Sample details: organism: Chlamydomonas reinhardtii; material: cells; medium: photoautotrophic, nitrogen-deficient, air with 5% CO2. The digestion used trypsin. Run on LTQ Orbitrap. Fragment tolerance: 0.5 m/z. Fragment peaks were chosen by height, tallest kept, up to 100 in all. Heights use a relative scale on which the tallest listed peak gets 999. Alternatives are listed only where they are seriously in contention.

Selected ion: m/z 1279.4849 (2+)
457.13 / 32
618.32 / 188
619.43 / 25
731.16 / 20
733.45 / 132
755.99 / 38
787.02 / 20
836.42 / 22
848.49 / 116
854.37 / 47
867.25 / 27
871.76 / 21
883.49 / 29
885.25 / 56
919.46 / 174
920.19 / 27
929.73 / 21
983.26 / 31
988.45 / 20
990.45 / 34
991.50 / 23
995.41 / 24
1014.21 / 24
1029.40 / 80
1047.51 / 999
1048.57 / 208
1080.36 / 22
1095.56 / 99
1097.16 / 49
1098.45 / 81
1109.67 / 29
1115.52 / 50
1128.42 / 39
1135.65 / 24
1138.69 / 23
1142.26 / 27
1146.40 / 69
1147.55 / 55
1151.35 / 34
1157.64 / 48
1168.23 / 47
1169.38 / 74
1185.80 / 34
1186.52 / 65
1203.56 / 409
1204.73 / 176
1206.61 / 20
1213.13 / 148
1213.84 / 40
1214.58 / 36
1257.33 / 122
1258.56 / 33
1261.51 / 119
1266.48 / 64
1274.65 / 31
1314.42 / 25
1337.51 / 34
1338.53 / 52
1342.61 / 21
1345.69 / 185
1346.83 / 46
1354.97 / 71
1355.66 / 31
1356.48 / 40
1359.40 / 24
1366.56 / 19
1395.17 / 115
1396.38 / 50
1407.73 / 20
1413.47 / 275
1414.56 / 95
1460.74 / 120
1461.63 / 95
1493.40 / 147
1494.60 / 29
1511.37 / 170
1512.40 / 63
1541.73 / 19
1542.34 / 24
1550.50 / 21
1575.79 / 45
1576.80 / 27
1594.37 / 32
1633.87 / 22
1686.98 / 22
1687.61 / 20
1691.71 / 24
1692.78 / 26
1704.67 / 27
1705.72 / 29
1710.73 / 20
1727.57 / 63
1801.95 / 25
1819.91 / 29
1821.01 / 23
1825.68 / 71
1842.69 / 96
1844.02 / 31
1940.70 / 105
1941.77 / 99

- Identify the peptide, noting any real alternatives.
  AGAAADS[Phospho]DDEDDAAGVGAADDGEDGIK [0.99]

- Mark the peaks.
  [(1047.51, "y11"), (1203.56, "y13"), (1413.47, "b16-H3PO4"), (1048.57, "y11 13C"), (618.32, "y6"), (1345.69, "y15"), (1204.73, "y13 13C"), (919.46, "y9"), (733.45, "y7"), (1460.74, "y16"), (848.49, "y8"), (1940.70, "b21"), (1941.77, "b21 13C"), (1095.56, "y23-H3PO4(2+)"), (1842.69, "b21-H3PO4"), (1414.56, "b16-H3PO4 13C"), (1461.63, "y16 13C"), (1098.45, "b11"), (1029.40, "y11-H2O"), (1825.68, "b20"), (1266.48, "b13-H2O"), (1727.57, "b20-H3PO4"), (885.25, "b10-H3PO4"), (1115.52, "b12-H3PO4"), (854.37, "b9"), (1346.83, "y15 13C"), (1575.79, "y17"), (1337.51, "b14-H2O"), (990.45, "y10"), (457.13, "b6"), (983.26, "b10"), (1274.65, "y14"), (1705.72, "y18 13C"), (1819.91, "y19"), (1704.67, "y18"), (1576.80, "y17 13C"), (1314.42, "b15-H3PO4"), (619.43, "y6 13C"), (991.50, "y10 13C"), (1821.01, "y19 13C"), (836.42, "b9-H2O"), (1080.36, "b11-H2O"), (1550.50, "b17-H2O"), (1710.73, "b19"), (1541.73, "b18-H3PO4")]

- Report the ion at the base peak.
  m/z 1047.51 is identified as y11, representing the last 11 residues (GAADDGEDGIK), charge 1+.